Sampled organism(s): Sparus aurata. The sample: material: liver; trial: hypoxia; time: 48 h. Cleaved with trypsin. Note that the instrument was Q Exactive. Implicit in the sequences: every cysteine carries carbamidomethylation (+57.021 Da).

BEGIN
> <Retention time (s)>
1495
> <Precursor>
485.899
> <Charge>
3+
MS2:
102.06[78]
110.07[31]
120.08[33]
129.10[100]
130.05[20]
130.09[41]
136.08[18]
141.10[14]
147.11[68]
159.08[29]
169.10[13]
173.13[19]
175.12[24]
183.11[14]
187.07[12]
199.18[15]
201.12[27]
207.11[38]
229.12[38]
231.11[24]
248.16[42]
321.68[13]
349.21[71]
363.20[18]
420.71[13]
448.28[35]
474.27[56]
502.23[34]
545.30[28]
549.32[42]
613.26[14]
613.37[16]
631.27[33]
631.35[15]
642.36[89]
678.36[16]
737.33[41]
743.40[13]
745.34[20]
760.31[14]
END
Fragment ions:
147.11: y1
248.16: y2
349.21: y3
448.28: y4
549.32: y5
678.36: y6
129.10: y1-H2O
130.09: y1-NH3
502.23: b4-H2O
631.27: b5-H2O
760.31: b6-H2O
102.06: a1
120.08: imm(F)
Assignment: EFKDEEETVTTK (99%)
Intensity explained: 47%
Bonds covered: 6 of 11
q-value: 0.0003
Observed mass: 1454.675 Da
Residues the ladder does not order: E1-E6